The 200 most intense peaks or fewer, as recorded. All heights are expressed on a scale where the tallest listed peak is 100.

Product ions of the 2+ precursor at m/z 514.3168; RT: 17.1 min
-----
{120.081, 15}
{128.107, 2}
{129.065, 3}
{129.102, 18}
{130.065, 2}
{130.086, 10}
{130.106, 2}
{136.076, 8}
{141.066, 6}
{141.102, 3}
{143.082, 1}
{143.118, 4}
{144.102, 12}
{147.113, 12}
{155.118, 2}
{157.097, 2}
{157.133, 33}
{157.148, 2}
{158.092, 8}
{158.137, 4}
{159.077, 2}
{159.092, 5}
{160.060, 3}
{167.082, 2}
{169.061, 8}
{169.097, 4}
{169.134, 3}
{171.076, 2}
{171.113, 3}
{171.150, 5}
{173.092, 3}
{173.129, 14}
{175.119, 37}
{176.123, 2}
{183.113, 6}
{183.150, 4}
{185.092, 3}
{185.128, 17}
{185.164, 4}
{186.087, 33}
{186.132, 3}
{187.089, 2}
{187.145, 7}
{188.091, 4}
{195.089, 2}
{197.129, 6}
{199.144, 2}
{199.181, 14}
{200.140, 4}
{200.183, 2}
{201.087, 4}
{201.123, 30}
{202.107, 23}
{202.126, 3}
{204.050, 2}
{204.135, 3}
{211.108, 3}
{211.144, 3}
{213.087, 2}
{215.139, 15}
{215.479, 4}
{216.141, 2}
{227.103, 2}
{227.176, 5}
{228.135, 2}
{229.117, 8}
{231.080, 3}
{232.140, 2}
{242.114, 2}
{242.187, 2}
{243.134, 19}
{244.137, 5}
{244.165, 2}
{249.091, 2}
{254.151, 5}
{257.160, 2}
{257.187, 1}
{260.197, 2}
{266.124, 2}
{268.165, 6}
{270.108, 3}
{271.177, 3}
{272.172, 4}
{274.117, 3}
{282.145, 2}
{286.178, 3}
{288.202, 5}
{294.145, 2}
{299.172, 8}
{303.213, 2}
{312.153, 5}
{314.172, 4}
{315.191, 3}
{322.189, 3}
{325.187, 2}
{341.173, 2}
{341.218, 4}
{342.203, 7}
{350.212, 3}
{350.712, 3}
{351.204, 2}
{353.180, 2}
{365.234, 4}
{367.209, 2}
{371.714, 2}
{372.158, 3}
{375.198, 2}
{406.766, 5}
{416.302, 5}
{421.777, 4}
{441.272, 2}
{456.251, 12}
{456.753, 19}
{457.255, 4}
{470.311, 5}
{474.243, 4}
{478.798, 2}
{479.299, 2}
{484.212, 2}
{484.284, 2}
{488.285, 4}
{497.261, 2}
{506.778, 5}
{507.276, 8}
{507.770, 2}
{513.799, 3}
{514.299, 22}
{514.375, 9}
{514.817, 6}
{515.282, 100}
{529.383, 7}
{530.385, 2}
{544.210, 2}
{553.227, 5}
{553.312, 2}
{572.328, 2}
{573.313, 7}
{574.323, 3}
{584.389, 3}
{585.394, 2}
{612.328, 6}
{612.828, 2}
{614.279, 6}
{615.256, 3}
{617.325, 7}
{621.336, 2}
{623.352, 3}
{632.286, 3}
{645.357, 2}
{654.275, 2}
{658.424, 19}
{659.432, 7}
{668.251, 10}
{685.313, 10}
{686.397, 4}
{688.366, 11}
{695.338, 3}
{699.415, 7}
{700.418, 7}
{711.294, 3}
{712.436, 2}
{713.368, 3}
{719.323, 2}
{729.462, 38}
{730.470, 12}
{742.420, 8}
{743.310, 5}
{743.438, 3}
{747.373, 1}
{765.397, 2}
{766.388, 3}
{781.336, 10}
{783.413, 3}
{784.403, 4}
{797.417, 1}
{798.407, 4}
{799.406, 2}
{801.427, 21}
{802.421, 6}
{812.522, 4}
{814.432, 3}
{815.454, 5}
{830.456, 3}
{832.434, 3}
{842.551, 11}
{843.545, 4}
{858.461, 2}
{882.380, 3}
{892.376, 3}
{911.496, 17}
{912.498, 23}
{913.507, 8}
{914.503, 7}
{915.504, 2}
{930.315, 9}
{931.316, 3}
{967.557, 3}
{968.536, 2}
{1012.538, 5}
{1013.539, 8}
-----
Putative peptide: ANIAEILKR (confidence 0.98)
Modifications: none; Theoretical neutral mass: 1026.6186 Da; Mass error: +0.5 ppm; Neutral mass: 1026.619 Da; Residues the ladder does not order: none
Peaks accounted for: 158.09 [a2] | 169.06 [b2-NH3] | 175.12 [y1] | 176.12 [y1 M+1] | 186.09 [b2] | 187.09 [b2 M+1] | 271.18 [a3] | 282.15 [b3-NH3] | 299.17 [b3] | 303.21 [y2] | 314.17 [int. IAE] | 353.18 [b4-NH3] | 365.23 [y6 2+] | 416.30 [y3] | 421.78 [y7 2+] | 478.80 [y8 2+] | 479.30 [y8 2+ M+1] | 529.38 [y4] | 530.39 [y4 M+1] | 658.42 [y5] | 659.43 [y5 M+1] | 712.44 [y6-NH3] | 729.46 [y6] | 730.47 [y6 M+1] | 842.55 [y7]
Looks chimeric with: ALIEVTPDDRPALK [z=3] - 147.11 [y1] | 185.13 [b2] | 260.20 [y2] | 584.39 [y5] | 699.42 [y6] | 911.50 [y8] | 1012.54 [y9]

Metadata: The digestion used trypsin. Spectra were acquired by HCD fragmentation; the instrument was Q Exactive HF.